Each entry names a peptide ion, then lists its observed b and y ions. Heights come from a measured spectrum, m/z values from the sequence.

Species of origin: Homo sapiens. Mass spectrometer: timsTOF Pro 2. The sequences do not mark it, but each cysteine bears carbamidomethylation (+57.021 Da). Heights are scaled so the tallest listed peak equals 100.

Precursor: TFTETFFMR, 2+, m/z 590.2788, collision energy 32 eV
249.123 [29%] b2
306.159 [26%] y2
350.171 [25%] b3
453.228 [20%] y3
479.214 [23%] b4
600.296 [39%] y4
701.344 [55%] y5
830.387 [46%] y6
931.434 [100%] y7
1078.503 [8%] y8

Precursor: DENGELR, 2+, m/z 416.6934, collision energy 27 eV
245.077 [21%] b2
288.203 [70%] y2
416.141 [14%] b4
417.246 [10%] y3
474.267 [43%] y4
588.310 [100%] y5
717.353 [13%] y6

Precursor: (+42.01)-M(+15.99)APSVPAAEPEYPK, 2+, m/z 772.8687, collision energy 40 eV
244.166 [39%] y2
261.090 [27%] b2
358.143 [21%] b3
407.229 [25%] y3
445.175 [39%] b4
536.271 [23%] y4
544.244 [26%] b5
633.324 [37%] y5
762.367 [62%] y6
833.404 [7%] y7
904.441 [28%] y8
1001.494 [100%] y9
1100.562 [18%] y10
1355.684 [7%] y13

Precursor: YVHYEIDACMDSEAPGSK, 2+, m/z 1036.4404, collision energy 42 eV
388.219 [64%] y4
400.198 [100%] b3
459.256 [66%] y5
563.261 [51%] b4
675.331 [45%] y7
692.304 [55%] b5
921.398 [21%] y9
991.452 [51%] b8

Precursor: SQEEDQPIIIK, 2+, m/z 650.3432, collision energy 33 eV
216.098 [84%] b2
260.197 [60%] y2
373.281 [46%] y3
474.183 [54%] b4
583.418 [100%] y5
589.210 [68%] b5
711.476 [50%] y6
717.269 [94%] b6
826.503 [46%] y7
955.546 [66%] y8

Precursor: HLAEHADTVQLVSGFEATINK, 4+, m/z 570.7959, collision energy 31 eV
226.119 [14%] b4²⁺
251.150 [6%] b2
261.156 [10%] y2
294.648 [15%] b5²⁺
322.187 [22%] b3
330.167 [6%] b6²⁺
374.240 [12%] y3
387.680 [18%] b7²⁺
411.721 [12%] y7²⁺
438.204 [17%] b8²⁺
451.230 [6%] b4
475.287 [14%] y4
483.748 [13%] y9²⁺
487.738 [21%] b9²⁺
546.325 [16%] y5
551.767 [100%] b10²⁺
588.289 [10%] b5
608.309 [12%] b11²⁺
657.844 [10%] b12²⁺
659.326 [5%] b6
675.367 [14%] y6
774.353 [14%] b7
822.436 [6%] y7
875.401 [17%] b8
879.457 [9%] y8
966.489 [9%] y9
974.469 [5%] b9
1065.557 [5%] y10
1102.528 [5%] b10

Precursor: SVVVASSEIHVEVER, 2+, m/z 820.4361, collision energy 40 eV
286.176 [73%] b3
385.245 [73%] b4
403.230 [31%] y3
456.282 [90%] b5
532.273 [90%] y4
543.314 [62%] b6
631.341 [79%] y5
768.400 [73%] y6
872.472 [54%] b9
881.484 [100%] y7
1010.527 [21%] y8
1097.559 [21%] y9
1108.600 [75%] b11
1184.591 [44%] y10

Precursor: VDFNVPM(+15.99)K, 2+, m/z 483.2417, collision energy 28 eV
215.103 [44%] b2
294.148 [23%] y2
391.201 [100%] y3
476.214 [36%] b4
490.269 [24%] y4
604.312 [23%] y5
751.381 [55%] y6
819.371 [30%] b7
866.408 [15%] y7

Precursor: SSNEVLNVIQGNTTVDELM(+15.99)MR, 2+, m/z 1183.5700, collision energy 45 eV
453.195 [100%] y3
517.225 [77%] b5
695.321 [28%] y5
810.348 [56%] y6
843.421 [53%] b8
1410.635 [23%] y12

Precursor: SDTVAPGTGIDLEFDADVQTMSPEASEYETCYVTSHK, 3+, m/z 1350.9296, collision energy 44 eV
304.114 [82%] b3
403.182 [46%] b4
474.219 [37%] b5
571.272 [54%] b6
628.294 [72%] b7
729.341 [38%] b8
786.363 [32%] b9
787.843 [78%] y13²⁺
899.447 [17%] b10
900.891 [100%] y15²⁺
944.407 [18%] y16²⁺
1009.927 [42%] y17²⁺
1060.451 [15%] y18²⁺